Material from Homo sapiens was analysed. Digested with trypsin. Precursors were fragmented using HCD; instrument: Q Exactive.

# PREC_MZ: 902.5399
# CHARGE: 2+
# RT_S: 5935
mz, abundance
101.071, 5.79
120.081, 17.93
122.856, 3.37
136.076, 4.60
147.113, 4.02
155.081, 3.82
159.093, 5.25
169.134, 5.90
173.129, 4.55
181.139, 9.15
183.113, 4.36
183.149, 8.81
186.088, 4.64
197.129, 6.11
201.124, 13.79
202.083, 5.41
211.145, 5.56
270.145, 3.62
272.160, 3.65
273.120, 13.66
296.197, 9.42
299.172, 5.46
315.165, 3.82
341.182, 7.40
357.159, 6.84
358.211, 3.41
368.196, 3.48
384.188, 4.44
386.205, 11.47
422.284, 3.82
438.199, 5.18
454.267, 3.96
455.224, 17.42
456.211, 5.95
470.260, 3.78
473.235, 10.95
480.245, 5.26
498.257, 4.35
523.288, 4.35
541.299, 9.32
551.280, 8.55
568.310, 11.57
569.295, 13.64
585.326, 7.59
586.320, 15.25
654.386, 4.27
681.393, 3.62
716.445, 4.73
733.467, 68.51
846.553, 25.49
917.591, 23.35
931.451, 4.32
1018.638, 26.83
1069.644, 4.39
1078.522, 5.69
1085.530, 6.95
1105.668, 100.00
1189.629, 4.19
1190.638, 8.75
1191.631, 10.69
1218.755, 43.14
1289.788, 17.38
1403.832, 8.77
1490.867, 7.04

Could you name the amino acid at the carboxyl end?
R (arginine).

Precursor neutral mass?
Mass (neutral) 1803.065 Da, computed as (m/z − 1.00728) × 2.

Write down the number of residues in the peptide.
The peptide is 17 residues long.

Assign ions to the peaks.
y1+ +R(+6) 181.14
y3+ +QL 422.28
y6+ +PLT 733.47
y7+ +L 846.55
y8+ +A 917.59
y9+ +T 1018.64
y10+ +S 1105.67
y11+ +I 1218.76
y12+ +A 1289.79
y13+ +N 1403.83
y14+ +S 1490.87
b2+ +LS 201.12
b6+ 586.32
y6-NH3+ 716.45
b2-H2O+ 183.11
b3-H2O+ 296.20
b5-NH3+ 498.26
b6-H2O+ 568.31
b6-NH3+ 569.30
b7-H2O+ 681.39
a2+ 173.13
internal-LP-CO 183.15
internal-NA 186.09
internal-SN 202.08
internal-LP 211.15
internal-AIS 272.16
internal-SNA 273.12
internal-NAI 299.17
internal-LSN 315.17
internal-LSNA 386.21
imm Q 101.07

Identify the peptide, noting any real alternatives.
LSLSNAISTALPLTQLR(+6)
Certainty: 0.99